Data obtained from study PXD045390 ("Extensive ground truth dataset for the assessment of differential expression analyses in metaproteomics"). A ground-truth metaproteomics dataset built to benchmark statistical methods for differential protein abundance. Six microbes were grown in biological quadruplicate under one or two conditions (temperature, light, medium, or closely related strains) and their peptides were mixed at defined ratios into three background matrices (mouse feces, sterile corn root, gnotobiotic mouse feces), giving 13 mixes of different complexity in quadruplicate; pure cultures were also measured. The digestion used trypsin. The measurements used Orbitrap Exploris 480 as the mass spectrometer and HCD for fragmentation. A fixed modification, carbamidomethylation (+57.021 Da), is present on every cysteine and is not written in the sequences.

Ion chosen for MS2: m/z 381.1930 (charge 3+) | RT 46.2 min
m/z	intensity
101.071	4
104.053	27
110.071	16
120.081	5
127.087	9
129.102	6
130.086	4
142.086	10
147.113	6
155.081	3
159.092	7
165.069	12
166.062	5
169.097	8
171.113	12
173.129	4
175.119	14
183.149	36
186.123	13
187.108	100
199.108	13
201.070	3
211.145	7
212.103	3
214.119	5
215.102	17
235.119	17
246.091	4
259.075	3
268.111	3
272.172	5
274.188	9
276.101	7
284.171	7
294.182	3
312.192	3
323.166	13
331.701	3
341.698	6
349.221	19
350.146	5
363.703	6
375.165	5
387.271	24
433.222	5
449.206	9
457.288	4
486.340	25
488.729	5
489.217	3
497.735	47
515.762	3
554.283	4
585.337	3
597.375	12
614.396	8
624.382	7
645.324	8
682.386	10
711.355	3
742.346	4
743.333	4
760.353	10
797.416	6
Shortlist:
  MNVDPSTIHK, probability 0.90
Modified residues: none
Molecular formula: C48H80N14O16S
Share of listed intensity explained: 14%
Bond coverage: 6 of 9
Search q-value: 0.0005
Neutral mass: 1140.557 Da
Order not shown by the fragments: M1-N2, S6-I8
Marked peaks: 147.113: y1; 284.171: y2; 585.337: y5; 682.386: y6; 341.698: y6^2; 797.416: y7; 246.091: b2; 129.102: y1-18; 130.086: y1-17; 104.053: imm M; 110.071: imm H